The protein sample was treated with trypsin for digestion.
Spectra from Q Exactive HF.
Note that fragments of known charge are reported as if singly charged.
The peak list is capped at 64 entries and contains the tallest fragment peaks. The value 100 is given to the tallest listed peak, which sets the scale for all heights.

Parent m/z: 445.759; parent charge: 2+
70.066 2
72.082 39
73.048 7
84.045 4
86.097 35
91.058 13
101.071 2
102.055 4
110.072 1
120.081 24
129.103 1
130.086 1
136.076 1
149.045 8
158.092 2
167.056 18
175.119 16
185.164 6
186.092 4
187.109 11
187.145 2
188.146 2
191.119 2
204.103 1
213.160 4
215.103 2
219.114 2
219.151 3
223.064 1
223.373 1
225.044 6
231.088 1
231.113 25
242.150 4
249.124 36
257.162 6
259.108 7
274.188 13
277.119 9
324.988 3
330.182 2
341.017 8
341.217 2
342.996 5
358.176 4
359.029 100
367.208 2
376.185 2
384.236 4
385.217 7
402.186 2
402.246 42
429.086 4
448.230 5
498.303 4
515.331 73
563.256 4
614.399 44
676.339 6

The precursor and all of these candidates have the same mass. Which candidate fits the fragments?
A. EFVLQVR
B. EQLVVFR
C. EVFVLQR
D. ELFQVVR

A, EFVLQVR.

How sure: 99%
Peak labels: 515.331 = y4+ | 614.399 = y5+ | 402.246 = y3+ | 72.082 = imm. V | 249.124 = a2+ | 86.097 = imm. L/I | 120.081 = imm. F | 175.119 = y1+ | 274.188 = y2+ | 277.119 = b2+ | 385.217 = y3-NH3+ | 259.108 = b2-H2O+ | 257.162 = y2-NH3+ | 185.164 = VL-CO internal | 358.176 = b3-H2O+ | 242.150 = LQ internal | 498.303 = y4-NH3+ | 213.160 = VL internal | 102.055 = a1+ | 84.045 = imm. E-H2O | 384.236 = y3-H2O+ | 158.092 = y1-NH3+ | 341.217 = VLQ internal | 101.071 = imm. Q | 376.185 = b3+